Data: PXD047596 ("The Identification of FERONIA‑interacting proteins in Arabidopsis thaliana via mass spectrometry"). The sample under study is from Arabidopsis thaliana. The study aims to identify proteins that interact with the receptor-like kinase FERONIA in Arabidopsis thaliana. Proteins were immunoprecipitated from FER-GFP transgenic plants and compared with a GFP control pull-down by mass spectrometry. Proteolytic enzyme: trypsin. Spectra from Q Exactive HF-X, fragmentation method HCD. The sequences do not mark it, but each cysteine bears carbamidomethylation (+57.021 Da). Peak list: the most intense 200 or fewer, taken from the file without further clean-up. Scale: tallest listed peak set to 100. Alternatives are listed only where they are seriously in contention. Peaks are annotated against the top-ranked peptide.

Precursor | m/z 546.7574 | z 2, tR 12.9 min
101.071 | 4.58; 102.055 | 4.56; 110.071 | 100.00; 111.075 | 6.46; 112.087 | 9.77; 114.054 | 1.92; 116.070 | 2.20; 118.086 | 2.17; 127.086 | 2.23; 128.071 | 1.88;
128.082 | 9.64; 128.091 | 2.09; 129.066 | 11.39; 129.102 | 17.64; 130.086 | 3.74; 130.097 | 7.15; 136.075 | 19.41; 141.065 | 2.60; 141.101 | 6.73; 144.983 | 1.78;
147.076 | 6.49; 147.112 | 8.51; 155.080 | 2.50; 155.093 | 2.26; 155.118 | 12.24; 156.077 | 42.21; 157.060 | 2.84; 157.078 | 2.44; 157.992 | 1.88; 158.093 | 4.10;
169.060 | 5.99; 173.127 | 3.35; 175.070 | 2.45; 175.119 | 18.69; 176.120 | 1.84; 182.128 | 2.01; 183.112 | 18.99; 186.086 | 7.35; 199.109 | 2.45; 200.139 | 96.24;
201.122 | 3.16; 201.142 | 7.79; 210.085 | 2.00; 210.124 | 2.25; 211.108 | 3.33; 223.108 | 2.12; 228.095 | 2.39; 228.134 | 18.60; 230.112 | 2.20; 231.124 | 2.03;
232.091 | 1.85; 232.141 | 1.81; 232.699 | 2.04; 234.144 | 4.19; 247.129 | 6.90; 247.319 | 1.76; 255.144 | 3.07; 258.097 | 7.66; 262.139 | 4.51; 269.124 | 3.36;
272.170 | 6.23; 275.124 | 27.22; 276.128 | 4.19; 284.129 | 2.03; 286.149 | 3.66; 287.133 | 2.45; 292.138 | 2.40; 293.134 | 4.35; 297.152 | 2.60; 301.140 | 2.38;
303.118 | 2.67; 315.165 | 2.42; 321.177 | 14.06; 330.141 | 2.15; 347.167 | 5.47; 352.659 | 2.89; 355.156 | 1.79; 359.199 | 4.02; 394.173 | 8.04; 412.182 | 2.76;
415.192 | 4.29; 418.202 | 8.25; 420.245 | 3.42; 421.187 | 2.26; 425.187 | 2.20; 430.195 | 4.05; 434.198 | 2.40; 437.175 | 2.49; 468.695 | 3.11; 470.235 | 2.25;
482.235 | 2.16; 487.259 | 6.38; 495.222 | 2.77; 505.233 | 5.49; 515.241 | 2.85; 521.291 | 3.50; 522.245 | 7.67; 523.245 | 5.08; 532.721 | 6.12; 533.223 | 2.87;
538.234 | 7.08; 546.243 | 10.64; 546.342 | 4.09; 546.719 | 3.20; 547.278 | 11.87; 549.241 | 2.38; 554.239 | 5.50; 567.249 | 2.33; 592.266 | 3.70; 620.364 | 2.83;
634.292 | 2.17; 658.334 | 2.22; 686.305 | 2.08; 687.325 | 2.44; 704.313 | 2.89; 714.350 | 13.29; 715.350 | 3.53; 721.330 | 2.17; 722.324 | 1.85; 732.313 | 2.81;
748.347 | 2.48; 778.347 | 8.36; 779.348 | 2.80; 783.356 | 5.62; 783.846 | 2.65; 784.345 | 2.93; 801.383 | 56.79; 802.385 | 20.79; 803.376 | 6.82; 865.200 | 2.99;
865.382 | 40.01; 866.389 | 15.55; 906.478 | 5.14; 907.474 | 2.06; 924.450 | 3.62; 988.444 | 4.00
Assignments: a(2) (200.139), y(8)-CH4SO (801.383), y(8) (865.382), y(8)-CH4SO 13C (802.385), y(1) (175.119), b(2) (228.134), y(8) 13C (866.389), y(7)-CH4SO (714.350), imm R-NH3 (112.087), y(7) (778.347), a(2) 13C (201.142), parent-NH3^2 (538.234), y(4) (487.259), y(2) (272.170), imm Q (101.071), y(1)-NH3 (158.093), y(3) (359.199), y(7)-CH4SO 13C (715.350), b(2)-NH3 (211.108), y(2)-NH3 (255.144), y(6)-NH3^2 (352.659), y(7) 13C (779.348), b(3)-H2O (297.152), b(3) (315.165), b(2)-H2O (210.124), y(4)-NH3 (470.235), y(6) (721.330), y(5) (634.292), int. SGS (232.091), y(1) 13C (176.120), b(4)-NH3 (355.156)
Candidate peptides:
1. NISGSM(ox)QSPR (prob. 99%)
Calculated monoisotopic mass: 1091.5030 Da
Mass error: -2.5 ppm
Intensity explained: 37%
Bonds covered: 8 of 9
Measured neutral mass: 1091.500 Da